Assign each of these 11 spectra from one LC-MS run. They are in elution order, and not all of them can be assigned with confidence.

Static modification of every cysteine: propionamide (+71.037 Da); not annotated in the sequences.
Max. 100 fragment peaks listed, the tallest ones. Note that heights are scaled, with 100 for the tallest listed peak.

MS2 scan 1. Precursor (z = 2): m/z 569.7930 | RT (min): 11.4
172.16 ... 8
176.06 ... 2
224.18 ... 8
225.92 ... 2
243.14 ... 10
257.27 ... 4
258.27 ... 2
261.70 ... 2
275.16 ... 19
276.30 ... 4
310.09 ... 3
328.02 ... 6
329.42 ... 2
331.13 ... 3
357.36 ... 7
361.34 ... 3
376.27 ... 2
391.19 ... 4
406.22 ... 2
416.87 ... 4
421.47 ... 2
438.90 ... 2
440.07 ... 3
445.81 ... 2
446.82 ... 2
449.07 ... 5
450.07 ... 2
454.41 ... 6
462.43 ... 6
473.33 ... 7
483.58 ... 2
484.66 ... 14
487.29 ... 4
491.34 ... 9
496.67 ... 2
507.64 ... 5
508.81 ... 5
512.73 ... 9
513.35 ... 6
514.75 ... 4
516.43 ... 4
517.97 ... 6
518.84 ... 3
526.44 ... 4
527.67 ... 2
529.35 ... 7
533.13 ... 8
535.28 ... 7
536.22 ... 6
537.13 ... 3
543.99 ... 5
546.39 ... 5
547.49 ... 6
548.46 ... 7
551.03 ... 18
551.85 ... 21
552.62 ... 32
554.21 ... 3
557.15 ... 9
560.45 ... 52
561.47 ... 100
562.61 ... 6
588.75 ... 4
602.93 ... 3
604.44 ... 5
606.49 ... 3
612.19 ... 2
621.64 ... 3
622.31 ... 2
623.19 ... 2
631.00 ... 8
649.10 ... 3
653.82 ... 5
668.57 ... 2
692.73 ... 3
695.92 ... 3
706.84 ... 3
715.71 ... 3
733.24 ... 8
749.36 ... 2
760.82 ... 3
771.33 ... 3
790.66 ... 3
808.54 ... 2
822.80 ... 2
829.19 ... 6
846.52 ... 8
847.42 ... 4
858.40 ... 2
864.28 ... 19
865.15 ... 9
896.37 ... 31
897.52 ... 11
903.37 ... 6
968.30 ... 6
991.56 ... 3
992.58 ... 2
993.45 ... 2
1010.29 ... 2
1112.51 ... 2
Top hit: NGAYEITDKK (99%)
Assigned peaks: 275.16 y2 | 491.34 y4 | 604.44 y5 | 733.24 y6 | 896.37 y7 | 484.66 y8^2 | 512.73 y9^2 | 172.16 b2 | 243.14 b3 | 406.22 b4 | 535.28 b5 | 749.36 b7 | 864.28 b8 | 560.45 p-H2O^2 | 865.15 b8 iso1 | 897.52 y7 iso1

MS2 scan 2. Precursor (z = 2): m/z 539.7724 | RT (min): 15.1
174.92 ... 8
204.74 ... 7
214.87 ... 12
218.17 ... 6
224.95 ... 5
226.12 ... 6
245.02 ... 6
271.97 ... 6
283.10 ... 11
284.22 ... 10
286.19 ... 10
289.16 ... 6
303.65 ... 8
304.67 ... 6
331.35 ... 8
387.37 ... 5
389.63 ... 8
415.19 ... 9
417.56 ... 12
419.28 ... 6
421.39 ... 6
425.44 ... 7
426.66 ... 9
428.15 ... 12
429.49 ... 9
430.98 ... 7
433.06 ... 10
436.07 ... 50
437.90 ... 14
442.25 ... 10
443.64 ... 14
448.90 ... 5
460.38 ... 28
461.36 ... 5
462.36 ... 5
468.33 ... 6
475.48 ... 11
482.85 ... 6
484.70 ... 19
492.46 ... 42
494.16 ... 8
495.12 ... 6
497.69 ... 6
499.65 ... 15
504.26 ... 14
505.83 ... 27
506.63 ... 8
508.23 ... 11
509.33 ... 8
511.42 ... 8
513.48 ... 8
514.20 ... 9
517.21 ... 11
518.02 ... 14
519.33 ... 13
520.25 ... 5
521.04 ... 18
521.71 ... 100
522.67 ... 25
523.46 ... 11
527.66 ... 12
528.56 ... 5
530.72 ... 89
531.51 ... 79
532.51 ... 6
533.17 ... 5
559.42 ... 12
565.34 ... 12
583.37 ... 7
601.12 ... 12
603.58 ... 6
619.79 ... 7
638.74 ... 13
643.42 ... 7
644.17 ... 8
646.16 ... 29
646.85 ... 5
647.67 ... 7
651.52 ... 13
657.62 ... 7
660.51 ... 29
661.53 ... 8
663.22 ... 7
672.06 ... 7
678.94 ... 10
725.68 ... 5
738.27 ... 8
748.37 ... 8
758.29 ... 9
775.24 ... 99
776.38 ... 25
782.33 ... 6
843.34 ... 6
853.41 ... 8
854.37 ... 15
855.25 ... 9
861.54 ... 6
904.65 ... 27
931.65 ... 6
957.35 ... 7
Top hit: SSREIAEMR (50%)
Assigned peaks: 748.37 y6 | 331.35 b3 | 460.38 b4 | 442.25 b4-H2O | 904.65 y7 or b8 | 530.72 p-H2O^2 | 461.36 b4 iso1

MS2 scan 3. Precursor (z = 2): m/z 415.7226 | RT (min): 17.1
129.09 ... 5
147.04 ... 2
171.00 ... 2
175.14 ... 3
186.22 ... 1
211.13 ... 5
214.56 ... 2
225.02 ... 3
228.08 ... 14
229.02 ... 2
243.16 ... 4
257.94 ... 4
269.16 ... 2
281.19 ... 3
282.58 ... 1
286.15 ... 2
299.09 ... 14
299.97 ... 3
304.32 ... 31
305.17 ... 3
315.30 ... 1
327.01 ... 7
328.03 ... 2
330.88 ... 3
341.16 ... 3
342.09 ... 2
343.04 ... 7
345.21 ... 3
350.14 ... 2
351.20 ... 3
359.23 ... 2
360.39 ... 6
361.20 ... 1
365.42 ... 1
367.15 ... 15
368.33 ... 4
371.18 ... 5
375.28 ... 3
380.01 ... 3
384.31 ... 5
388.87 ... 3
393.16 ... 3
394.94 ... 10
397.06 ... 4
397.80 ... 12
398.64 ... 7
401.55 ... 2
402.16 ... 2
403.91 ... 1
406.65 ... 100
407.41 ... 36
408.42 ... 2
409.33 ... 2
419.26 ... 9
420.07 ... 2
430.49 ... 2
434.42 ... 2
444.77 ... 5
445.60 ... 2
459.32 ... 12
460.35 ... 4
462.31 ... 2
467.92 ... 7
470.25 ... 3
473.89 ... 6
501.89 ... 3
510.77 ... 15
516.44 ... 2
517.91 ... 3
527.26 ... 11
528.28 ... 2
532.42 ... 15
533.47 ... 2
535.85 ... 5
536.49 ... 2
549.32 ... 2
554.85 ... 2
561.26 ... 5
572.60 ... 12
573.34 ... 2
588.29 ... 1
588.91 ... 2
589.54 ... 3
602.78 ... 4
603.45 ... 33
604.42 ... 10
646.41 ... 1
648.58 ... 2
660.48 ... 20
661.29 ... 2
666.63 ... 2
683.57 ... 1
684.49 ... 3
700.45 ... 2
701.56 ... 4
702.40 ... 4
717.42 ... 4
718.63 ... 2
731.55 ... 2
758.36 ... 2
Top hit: LNALDER (90%)
Assigned peaks: 175.14 y1 | 304.32 y2 | 419.26 y3 | 532.42 y4 | 603.45 y5 | 717.42 y6 | 228.08 b2 | 299.09 b3 | 527.26 b5 | 211.13 b2-NH3 | 281.19 b3-H2O | 406.65 p-H2O^2 | 420.07 y3 iso1 | 528.28 b5 iso1 | 533.47 y4 iso1 | 604.42 y5 iso1

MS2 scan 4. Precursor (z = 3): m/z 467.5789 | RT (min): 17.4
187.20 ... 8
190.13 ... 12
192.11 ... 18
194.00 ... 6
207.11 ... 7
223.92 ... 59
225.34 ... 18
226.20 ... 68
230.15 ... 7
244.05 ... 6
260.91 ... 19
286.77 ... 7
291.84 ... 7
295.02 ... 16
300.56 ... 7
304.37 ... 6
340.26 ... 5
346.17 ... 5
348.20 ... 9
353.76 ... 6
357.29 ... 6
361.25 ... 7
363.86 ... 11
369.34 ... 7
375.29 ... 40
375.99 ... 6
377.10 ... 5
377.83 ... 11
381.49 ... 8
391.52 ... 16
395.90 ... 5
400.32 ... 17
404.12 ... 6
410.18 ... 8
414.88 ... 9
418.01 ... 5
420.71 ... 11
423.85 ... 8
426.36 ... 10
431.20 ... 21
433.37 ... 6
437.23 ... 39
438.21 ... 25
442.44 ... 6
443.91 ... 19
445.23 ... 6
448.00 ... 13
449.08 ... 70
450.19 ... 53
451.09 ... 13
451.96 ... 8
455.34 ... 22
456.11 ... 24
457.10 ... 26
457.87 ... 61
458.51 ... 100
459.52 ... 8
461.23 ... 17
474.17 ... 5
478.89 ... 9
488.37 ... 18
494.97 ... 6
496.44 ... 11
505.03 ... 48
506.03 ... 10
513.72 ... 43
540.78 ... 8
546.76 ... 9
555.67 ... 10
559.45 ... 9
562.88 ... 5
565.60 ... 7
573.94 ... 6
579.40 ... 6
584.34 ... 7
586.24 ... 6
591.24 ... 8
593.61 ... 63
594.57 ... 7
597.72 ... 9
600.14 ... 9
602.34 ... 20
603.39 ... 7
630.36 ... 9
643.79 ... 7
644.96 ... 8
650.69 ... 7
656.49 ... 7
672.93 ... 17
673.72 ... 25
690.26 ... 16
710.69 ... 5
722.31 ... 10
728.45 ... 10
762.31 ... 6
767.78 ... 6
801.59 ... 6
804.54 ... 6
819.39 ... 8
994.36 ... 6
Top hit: ERNLSQANLAER (85%)
Assigned peaks: 304.37 y2 | 375.29 y3 | 488.37 y4 | 602.34 y5 | 801.59 y7 | 728.45 b6 | 513.72 b9^2 | 357.29 y3-H2O | 496.44 b4-NH3 | 505.03 b9-H2O^2 | 400.32 b3 or b7^2 | 603.39 y5 iso1

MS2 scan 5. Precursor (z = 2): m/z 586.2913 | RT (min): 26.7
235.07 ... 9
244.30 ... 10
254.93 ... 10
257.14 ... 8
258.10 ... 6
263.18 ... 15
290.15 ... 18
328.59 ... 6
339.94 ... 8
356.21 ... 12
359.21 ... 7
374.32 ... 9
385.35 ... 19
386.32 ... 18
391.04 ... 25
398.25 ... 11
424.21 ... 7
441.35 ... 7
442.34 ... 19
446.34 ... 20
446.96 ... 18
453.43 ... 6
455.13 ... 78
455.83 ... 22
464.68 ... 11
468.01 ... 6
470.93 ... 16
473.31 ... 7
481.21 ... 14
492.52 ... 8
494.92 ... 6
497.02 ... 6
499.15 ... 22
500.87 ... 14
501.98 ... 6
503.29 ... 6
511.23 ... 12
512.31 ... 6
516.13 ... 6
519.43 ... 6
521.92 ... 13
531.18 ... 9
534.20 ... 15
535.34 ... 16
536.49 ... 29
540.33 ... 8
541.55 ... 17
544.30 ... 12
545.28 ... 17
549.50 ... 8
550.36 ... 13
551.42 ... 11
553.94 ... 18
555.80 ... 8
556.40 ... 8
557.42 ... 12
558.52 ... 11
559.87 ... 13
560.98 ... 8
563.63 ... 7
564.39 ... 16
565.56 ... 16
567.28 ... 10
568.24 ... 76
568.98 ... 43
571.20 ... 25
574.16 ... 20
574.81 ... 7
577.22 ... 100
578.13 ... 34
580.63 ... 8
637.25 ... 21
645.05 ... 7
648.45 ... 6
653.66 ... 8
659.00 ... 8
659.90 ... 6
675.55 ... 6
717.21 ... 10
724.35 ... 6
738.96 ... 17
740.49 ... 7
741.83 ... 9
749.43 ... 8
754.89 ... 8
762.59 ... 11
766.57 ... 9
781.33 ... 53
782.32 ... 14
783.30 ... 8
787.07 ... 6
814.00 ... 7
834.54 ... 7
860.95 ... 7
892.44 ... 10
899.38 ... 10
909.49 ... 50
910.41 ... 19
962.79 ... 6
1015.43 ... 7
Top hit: YVQGSGELYR (85%)
Assigned peaks: 637.25 y5 | 724.35 y6 | 781.33 y7 | 909.49 y8 | 455.13 y8^2 | 263.18 b2 | 391.04 b3 | 535.34 b5 | 834.54 b8 | 574.16 b6-H2O | 235.07 a2 | 577.22 p-H2O^2 | 782.32 y7 iso1 | 910.41 y8 iso1

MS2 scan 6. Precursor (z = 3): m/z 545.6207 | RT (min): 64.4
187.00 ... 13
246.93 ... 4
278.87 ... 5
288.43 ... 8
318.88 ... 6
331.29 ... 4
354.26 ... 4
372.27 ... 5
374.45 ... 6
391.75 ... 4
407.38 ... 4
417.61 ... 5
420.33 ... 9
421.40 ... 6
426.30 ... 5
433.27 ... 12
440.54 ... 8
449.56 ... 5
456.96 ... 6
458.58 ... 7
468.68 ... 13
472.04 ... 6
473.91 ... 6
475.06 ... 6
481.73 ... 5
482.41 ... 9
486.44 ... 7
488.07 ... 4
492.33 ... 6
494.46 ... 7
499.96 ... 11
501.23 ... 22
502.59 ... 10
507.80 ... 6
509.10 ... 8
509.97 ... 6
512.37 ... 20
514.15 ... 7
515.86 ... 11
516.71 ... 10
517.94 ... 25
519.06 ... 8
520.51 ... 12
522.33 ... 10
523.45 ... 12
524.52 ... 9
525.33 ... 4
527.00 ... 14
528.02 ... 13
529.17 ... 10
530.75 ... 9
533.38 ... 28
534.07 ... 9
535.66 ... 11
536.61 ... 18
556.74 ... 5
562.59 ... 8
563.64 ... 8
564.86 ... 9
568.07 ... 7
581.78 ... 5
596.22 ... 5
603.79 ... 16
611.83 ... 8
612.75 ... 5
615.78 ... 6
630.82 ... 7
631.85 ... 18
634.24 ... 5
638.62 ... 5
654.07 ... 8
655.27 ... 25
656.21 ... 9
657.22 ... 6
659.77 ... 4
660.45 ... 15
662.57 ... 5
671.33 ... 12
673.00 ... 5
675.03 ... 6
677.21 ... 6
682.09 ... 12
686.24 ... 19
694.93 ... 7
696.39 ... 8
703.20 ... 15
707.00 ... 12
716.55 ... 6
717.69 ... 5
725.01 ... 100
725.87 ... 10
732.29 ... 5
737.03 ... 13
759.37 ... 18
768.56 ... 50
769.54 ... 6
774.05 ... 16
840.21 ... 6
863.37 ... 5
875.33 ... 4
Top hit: VSELATSVTDDLKEK (85%)
Assigned peaks: 517.94 y9^2 | 603.79 y11^2 | 660.45 y12^2 | 725.01 y13^2 | 768.56 y14^2 | 187.00 b2 | 502.59 b10^2

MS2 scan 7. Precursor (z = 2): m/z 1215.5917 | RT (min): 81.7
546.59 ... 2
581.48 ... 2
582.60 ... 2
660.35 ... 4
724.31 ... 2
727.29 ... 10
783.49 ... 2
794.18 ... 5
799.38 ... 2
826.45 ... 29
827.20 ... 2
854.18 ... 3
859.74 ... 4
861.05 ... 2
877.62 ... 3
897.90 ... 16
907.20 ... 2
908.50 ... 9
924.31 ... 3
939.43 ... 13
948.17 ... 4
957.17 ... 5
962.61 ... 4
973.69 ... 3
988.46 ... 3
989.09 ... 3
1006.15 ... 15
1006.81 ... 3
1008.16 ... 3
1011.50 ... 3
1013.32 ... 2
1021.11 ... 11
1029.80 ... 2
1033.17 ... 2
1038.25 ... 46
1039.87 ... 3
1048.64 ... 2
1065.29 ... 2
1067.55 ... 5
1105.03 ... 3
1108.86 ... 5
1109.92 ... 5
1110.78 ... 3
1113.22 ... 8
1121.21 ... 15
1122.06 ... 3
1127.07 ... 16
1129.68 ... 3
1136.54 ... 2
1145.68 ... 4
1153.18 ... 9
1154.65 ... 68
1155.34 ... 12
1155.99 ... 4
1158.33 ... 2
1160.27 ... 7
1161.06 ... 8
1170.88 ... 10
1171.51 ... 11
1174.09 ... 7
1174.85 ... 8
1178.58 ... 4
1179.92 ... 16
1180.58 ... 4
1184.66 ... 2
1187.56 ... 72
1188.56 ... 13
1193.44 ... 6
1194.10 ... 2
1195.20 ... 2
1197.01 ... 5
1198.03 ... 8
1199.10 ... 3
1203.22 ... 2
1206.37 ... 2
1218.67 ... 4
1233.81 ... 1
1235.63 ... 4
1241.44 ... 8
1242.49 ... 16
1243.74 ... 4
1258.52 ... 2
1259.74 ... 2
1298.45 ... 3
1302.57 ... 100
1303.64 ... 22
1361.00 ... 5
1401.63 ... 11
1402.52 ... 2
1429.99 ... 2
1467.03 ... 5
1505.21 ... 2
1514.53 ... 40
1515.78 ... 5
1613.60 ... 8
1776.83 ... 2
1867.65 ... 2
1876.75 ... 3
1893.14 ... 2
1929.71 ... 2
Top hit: no peptide assigned

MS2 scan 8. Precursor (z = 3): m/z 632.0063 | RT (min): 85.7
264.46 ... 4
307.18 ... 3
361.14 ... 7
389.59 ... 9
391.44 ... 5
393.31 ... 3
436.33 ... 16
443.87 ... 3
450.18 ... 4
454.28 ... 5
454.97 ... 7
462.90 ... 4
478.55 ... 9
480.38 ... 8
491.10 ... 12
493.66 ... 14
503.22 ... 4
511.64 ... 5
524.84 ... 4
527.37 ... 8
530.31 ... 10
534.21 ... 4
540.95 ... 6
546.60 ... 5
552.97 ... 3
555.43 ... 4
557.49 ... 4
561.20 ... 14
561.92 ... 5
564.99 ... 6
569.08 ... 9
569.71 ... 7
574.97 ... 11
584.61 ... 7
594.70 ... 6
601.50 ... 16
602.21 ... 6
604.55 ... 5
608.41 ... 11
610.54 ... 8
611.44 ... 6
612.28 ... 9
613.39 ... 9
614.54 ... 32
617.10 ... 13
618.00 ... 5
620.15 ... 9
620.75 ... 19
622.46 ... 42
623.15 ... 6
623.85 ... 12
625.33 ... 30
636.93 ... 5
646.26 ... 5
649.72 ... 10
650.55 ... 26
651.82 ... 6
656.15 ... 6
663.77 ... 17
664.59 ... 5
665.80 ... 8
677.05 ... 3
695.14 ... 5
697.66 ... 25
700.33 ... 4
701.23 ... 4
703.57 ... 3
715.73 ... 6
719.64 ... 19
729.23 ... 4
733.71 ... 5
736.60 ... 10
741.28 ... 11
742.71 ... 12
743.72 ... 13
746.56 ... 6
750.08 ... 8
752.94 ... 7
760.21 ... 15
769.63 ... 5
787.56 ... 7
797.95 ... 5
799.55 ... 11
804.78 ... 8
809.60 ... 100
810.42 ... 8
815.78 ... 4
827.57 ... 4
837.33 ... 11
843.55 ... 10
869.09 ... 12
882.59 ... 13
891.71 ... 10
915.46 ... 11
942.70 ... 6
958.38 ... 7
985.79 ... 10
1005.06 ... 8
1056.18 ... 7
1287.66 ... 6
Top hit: LYIDQIYADQGPTLKR (50%)
Assigned peaks: 614.54 y5 | 799.55 y7 | 493.66 y9^2 | 574.97 y10^2 | 752.94 y13^2 | 809.60 y14^2 | 746.56 b6 | 491.10 b8^2 | 612.28 b10^2 | 622.46 y11-H2O^2

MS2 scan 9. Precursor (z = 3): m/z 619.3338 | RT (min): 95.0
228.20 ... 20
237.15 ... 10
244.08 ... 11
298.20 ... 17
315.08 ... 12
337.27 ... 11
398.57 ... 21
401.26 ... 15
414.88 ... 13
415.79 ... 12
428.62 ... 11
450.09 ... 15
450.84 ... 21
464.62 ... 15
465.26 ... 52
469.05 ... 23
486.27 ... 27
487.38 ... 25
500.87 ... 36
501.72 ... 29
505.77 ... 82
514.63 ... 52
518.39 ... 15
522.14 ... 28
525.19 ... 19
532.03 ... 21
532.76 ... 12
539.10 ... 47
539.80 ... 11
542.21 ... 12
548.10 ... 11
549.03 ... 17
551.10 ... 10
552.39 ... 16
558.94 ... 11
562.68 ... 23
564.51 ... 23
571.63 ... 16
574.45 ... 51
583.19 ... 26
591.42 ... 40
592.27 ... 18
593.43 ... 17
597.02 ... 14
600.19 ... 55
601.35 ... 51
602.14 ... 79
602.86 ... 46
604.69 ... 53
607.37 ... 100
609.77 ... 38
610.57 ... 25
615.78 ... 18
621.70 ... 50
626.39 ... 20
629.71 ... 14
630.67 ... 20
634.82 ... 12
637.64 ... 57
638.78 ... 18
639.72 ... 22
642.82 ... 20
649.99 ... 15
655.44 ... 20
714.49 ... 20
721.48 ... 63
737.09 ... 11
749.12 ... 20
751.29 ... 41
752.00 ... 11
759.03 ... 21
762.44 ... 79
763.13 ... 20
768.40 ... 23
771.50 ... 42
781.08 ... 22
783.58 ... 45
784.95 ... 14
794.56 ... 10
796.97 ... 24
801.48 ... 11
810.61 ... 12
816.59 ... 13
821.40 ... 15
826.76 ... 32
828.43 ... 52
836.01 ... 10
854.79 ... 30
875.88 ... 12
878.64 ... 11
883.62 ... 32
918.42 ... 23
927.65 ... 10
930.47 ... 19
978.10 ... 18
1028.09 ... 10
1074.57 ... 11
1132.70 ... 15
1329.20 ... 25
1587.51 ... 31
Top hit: WKPGEDTLTPSLDLVGK (70%)
Assigned peaks: 828.43 y8 | 414.88 y8^2 | 465.26 y9^2 | 522.14 y10^2 | 629.71 y12^2 | 771.50 y15^2 | 315.08 b2 | 927.65 b8 | 514.63 b9^2 | 626.39 y6-H2O | 298.20 b2-NH3 | 505.77 b9-H2O^2

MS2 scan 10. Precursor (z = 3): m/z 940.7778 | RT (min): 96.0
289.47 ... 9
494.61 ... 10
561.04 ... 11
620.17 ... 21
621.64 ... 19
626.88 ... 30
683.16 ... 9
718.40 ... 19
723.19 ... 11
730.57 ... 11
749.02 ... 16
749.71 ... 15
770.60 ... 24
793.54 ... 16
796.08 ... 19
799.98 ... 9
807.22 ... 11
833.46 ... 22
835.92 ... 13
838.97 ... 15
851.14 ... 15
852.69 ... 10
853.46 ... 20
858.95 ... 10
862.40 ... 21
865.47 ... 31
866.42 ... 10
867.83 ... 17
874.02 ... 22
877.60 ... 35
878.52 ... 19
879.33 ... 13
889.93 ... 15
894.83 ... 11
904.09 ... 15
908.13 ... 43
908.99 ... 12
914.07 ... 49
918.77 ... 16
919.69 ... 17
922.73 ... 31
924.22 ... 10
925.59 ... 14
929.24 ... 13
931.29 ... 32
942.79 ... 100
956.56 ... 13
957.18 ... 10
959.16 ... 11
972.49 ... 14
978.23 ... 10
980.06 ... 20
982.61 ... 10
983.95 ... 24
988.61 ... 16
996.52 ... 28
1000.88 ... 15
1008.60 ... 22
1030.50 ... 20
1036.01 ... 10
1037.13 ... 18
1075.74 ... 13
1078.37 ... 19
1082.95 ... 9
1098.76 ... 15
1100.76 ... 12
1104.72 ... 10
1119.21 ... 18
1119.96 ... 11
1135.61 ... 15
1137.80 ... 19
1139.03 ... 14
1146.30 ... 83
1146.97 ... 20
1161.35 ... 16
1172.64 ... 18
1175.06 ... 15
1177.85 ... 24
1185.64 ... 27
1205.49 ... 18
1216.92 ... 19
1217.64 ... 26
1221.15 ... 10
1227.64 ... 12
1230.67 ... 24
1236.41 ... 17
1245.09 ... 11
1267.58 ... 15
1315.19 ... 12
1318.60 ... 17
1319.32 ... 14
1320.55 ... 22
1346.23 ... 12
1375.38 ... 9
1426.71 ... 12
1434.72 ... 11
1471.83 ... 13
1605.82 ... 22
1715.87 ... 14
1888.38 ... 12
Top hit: TEEGLPGNRFQAGSEQADAIESLACR (65%)
Assigned peaks: 620.17 y5 | 862.40 y7 | 1146.30 y21^2 | 980.06 b19^2 | 1100.76 b21^2 | 1236.41 b24^2 | 877.60 b17-H2O^2 | 1135.61 b22-H2O^2 | 1227.64 b24-H2O^2 | 723.19 b14^2 or y13-H2O^2

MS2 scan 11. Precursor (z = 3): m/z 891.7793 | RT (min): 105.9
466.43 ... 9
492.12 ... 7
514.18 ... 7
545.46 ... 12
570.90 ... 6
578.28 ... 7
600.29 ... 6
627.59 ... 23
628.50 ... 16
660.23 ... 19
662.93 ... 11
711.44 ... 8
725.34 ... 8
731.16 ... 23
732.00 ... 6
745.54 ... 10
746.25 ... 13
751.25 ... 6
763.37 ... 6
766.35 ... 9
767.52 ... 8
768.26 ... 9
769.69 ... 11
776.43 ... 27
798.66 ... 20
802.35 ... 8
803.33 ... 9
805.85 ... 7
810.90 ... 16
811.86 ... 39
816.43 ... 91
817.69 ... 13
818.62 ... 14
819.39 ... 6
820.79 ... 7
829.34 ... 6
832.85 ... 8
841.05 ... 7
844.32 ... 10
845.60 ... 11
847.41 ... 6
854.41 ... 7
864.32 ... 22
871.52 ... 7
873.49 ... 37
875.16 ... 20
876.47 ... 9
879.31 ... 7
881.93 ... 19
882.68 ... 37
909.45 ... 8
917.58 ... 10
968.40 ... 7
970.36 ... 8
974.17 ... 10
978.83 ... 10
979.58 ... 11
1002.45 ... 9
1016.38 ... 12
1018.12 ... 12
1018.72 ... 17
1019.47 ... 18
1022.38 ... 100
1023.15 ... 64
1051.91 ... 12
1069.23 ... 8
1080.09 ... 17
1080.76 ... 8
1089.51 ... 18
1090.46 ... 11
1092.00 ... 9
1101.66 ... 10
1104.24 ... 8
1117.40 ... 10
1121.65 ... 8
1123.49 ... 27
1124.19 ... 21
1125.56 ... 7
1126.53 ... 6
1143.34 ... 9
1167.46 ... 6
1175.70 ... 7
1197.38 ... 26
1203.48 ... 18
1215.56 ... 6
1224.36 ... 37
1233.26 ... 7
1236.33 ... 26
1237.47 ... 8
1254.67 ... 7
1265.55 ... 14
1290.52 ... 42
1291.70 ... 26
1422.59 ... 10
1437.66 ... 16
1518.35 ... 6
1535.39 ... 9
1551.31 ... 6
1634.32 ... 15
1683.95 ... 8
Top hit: LLPVLDNLDRAEAAADDDNADKYR (60%)
Assigned peaks: 466.43 y3 | 766.35 y6 | 662.93 y12^2 | 841.05 y15^2 | 751.25 y20^3 | 1175.70 y21^2 | 1224.36 y22^2 | 816.43 y22^3 | 864.32 y7-NH3 | 1121.65 a10

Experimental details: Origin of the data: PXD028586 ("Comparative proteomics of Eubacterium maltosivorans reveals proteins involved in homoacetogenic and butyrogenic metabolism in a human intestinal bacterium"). organism=Eubacterium maltosivorans. Sample conditions: material: cells; time: late exponential phase. Digestion of the proteins employed trypsin. The measurements used LTQ Orbitrap as the mass spectrometer and CID for fragmentation. MS2 resolution: low (0.5 m/z tolerance).